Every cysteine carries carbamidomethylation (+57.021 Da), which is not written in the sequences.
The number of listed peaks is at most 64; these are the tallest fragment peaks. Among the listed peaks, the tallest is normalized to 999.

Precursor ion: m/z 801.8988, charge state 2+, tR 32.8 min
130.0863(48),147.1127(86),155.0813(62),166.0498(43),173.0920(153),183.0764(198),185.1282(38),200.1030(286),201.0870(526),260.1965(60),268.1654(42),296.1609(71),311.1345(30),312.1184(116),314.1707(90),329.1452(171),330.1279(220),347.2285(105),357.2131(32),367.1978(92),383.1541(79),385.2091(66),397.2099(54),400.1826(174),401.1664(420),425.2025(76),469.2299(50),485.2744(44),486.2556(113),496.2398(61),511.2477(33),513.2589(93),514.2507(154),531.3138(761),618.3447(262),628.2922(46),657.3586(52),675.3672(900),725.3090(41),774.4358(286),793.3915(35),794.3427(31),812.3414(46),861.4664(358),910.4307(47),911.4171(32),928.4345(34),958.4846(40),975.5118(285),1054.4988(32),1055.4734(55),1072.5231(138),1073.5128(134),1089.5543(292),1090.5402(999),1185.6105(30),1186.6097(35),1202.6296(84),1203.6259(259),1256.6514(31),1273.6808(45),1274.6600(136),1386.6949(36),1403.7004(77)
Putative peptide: AQEAIN(deam)NSVGSPSSIK, probability 99%
Modifications: deamidation on N6 | Theoretical neutral mass: 1601.7897 Da | Precursor error: -4.1 ppm | Backbone bonds with an ion: 13 of 15 | Organism: Homo sapiens | Order not fixed by the main ion series: A1-Q2, P12-S13
Assignments: 147.1127 = y1, 260.1965 = y2, 347.2285 = y3, 531.3138 = y5, 618.3447 = y6, 675.3672 = y7, 774.4358 = y8, 861.4664 = y9, 975.5118 = y10, 1090.5402 = y11, 1203.6259 = y12, 1274.6600 = y13, 1403.7004 = y14, 200.1030 = b2, 329.1452 = b3, 400.1826 = b4, 628.2922 = b6, 928.4345 = b9, 130.0863 = y1-NH3, 657.3586 = y7-H2O, 958.4846 = y10-NH3, 1072.5231 = y11-H2O, 1073.5128 = y11-NH3, 1185.6105 = y12-H2O, 1256.6514 = y13-H2O, 183.0764 = b2-NH3, 311.1345 = b3-H2O, 312.1184 = b3-NH3, 383.1541 = b4-NH3, 496.2398 = b5-NH3, 725.3090 = b7-NH3, 812.3414 = b8-NH3, 910.4307 = b9-H2O, 911.4171 = b9-NH3, 793.3915 = precursor-NH3++, 173.0920 = int. EA-CO, 185.1282 = int. AI, 201.0870 = int. EA, 296.1609 = int. EAI-H2O, 314.1707 = int. EAI, 385.2091 = int. PSSI, 1186.6097 = y12-H2O isotope

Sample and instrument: The sample was prepared from Homo sapiens. Enzymatic digestion was performed using trypsin. Fragmentation was carried out by HCD.